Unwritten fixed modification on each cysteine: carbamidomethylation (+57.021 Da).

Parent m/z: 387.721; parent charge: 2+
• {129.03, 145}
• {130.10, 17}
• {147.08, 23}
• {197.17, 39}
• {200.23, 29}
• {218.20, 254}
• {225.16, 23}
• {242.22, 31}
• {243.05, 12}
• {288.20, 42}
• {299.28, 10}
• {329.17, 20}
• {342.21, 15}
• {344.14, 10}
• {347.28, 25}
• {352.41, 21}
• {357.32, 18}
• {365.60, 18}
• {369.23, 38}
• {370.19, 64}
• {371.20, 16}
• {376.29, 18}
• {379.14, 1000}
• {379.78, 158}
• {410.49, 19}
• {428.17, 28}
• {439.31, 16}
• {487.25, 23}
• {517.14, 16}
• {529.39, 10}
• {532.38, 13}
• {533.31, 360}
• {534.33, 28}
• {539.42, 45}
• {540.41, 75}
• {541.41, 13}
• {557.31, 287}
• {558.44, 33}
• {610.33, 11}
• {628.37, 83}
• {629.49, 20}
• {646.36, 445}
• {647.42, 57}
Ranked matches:
1) KIGEEAK, probability 0.99
Modifications: none | Monoisotopic mass: 773.4283 Da | Matched intensity: 83% | Cleavages seen: 5 of 6 | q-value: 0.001 | Source protein: Ribosome-recycling factor (frr, A6QGF9) | Precursor neutral mass: 773.427 Da | Order not shown by the fragments: G3-E4
Fragment annotation: precursor-H2O++ at 379.14 | y6 at 646.36 | y5 at 533.31 | b5 at 557.31 | y2 at 218.20 | y1-H2O at 129.03 | b6 at 628.37 | b5-NH3 at 540.41 | y6 isotope at 647.42 | b5-H2O at 539.42 | b5 isotope at 558.44 | b2 at 242.22 | y2-H2O at 200.23 | y5 isotope at 534.33 | b4 at 428.17 | y3 at 347.28 | y1 at 147.08 | b2-NH3 at 225.16 | b6 isotope at 629.49 | b5-NH3 isotope at 541.41

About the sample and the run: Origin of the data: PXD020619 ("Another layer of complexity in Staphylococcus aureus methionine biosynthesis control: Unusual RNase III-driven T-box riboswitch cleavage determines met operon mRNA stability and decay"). The specimen is from Staphylococcus aureus subsp. aureus str. Newman. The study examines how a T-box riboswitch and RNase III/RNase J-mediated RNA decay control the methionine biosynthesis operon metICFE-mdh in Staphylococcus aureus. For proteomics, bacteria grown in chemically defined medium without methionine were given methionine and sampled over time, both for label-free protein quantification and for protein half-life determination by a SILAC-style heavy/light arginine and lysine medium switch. The digestion used trypsin. Fragmentation mode: CID. The fragment scans are low resolution (about ±0.5 m/z).